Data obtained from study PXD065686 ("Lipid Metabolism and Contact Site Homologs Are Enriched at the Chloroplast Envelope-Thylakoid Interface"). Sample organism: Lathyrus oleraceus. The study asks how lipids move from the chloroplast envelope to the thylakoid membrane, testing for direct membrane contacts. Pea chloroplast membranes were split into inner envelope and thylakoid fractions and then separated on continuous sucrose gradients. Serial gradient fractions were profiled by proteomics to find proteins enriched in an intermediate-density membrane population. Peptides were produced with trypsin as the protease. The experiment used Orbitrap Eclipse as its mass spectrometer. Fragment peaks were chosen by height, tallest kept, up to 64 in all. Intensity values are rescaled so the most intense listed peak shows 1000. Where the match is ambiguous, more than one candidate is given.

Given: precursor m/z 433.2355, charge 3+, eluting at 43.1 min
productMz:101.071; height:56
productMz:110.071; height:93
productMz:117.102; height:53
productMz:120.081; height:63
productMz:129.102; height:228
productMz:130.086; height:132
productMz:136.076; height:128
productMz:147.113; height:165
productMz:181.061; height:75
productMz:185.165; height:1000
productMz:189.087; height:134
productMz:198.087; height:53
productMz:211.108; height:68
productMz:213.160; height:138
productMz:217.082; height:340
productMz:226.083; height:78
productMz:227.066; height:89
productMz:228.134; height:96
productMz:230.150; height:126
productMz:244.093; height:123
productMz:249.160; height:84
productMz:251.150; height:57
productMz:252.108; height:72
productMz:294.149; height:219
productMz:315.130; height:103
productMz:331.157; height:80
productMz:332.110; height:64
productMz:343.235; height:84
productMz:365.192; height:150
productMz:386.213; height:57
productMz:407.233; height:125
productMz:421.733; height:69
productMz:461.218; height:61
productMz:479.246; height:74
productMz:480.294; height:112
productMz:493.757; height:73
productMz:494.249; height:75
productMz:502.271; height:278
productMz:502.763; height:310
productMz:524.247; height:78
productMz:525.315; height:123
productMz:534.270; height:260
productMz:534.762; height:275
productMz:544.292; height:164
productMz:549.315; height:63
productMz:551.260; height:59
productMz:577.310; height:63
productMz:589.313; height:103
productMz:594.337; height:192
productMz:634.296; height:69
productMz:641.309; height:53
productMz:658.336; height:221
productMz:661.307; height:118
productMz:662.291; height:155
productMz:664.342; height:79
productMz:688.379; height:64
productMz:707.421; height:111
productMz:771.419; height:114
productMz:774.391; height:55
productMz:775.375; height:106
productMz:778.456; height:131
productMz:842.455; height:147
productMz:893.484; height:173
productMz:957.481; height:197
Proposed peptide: LVQDALNHLM[+15.9949]K, 99%
Mods: oxidation on M10
Elemental formula: C56H96N16O17S
Error: -1.0 ppm
Bonds covered: 9 of 10
Protein match: ABC transporter B member 28 (KIW84_013051, A0A9D5GX69)
Species: Pisum sativum
Neutral mass: 1296.685 Da
Assignments:
m/z 147.11: y1
m/z 294.15: y2
m/z 407.23: y3
m/z 544.29: y4
m/z 658.34: y5
m/z 771.42: y6
m/z 386.21: y6++
m/z 842.46: y7
m/z 421.73: y7++
m/z 957.48: y8
m/z 479.25: y8++
m/z 213.16: b2
m/z 129.10: y1-H2O
m/z 130.09: y1-NH3
m/z 230.15: y2-CH4SO
m/z 343.24: y3-CH4SO
m/z 480.29: y4-CH4SO
m/z 594.34: y5-CH4SO
m/z 641.31: y5-NH3
m/z 707.42: y6-CH4SO
m/z 778.46: y7-CH4SO
m/z 893.48: y8-CH4SO
m/z 534.27: y9-H2O++
m/z 534.76: y9-NH3++
m/z 185.17: a2
m/z 228.13: internal VQ
m/z 244.09: internal QD
m/z 251.15: internal HL
m/z 252.11: internal NH
m/z 315.13: internal QDA
m/z 365.19: internal LNH
m/z 101.07: Imm-Q
m/z 110.07: Imm-H